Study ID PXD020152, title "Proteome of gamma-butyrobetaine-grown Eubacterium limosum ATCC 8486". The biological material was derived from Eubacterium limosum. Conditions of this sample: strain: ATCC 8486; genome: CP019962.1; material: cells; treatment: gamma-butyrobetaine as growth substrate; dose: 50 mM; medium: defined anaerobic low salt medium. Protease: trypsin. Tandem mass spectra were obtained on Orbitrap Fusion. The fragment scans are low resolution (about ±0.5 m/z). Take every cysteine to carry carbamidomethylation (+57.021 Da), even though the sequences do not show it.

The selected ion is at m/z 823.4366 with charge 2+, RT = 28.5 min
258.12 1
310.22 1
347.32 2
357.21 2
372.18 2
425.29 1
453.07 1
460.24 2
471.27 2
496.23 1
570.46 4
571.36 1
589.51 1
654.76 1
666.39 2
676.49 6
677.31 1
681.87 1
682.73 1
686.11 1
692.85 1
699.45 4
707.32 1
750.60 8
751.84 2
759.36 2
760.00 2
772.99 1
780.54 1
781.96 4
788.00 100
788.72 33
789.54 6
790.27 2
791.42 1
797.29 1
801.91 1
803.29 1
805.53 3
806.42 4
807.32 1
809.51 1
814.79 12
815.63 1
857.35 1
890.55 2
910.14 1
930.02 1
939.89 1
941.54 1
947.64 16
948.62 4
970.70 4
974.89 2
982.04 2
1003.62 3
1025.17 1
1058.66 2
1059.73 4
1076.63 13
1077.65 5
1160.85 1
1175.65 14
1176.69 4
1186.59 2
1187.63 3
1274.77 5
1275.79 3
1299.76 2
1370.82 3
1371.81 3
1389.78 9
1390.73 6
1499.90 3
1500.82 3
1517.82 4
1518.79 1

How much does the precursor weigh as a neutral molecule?
1644.859 Da. Working: subtract the proton mass 1.00728 from the m/z, then multiply by 2.

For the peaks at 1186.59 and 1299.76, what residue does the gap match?
The gap comes to 113.17. The residue that fits is leucine or isoleucine (L/I), residue mass 113.08.

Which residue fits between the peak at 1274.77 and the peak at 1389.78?
Spacing 115.01 -> aspartate (D), residue mass 115.03.

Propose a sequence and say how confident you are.
  KQDVVEGTISELAEK (0.99)

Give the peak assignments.
y3 at 347.32, b4 at 471.27, b5 at 570.46, y6 at 676.49, y6+i at 677.31, b6 at 699.45, parent-H2O²⁺ at 814.79, y8 at 890.55, y9 at 947.64, y9+i at 948.62, b9 at 970.70, y10-H2O at 1058.66, y10-NH3 at 1059.73, y10 at 1076.63, y10+i at 1077.65, y11 at 1175.65, y11+i at 1176.69, b11 at 1186.59, y12 at 1274.77, y12+i at 1275.79, b12 at 1299.76, b13 at 1370.82, y13 at 1389.78, y13+i at 1390.73, y14 at 1517.82, y14+i at 1518.79

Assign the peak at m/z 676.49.
m/z 676.49 is identified as y6, representing the last 6 residues (SELAEK), charge 1+.

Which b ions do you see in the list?
b4, b5, b6, b9, b11, b12 and b13.

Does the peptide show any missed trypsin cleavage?
The sequence shows 1: after K1.